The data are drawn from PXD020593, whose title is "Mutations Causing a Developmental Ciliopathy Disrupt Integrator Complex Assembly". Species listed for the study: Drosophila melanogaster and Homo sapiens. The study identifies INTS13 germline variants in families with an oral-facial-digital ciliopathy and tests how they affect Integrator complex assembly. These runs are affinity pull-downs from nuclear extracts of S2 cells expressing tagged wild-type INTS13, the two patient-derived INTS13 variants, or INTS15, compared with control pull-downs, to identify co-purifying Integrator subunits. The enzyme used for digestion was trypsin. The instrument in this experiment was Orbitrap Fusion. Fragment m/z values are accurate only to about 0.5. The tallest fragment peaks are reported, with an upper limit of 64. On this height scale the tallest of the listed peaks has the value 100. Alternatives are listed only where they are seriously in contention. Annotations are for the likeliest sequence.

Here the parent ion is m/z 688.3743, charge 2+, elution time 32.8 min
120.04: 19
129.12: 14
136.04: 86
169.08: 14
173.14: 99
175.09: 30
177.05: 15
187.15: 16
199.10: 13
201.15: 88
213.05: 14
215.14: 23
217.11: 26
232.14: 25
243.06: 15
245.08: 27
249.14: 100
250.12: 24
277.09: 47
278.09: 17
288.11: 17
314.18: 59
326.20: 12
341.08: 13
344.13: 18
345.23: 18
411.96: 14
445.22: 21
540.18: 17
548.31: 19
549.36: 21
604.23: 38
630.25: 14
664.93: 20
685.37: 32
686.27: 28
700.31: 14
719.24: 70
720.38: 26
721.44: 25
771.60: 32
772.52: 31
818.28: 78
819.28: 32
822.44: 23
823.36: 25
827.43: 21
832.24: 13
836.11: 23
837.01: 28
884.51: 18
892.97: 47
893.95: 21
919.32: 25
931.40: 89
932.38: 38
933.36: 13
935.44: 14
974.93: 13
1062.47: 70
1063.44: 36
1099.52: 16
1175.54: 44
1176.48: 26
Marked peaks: 175.09 is y1 +R, 232.14 is y2 +G, 345.23 is y3 +I, 604.23 is y5 +QM, 719.24 is y6 +D, 818.28 is y7 +V, 931.40 is y8 +L, 1062.47 is y9 +M, 1175.54 is y10 +L, 201.15 is b2 +TV, 314.18 is b3 +L, 445.22 is b4 +M, 540.18 is b5-H2O, 173.14 is a2, 720.38 is y6 M+1, 819.28 is y7 M+1, 932.38 is y8 M+1, 1063.44 is y9 M+1, 1176.48 is y10 M+1
Leading candidate: TVLMLVDQMIGR
Certainty: near certain, 99%
Modifications: none | Chemical formula: C59H106N16O17S2 | Calculated mass: 1374.7363 Da | Mass error: -1.7 ppm | Explained intensity: 46% | Cleavages seen: 9 of 11 | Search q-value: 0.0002 | From protein: Casein kinase I isoform alpha (CkIalpha, P54367) | Position in protein: 115-126 | Precursor neutral mass: 1374.734 Da | Order not fixed by the main ion series: T1-V2, Q8-M9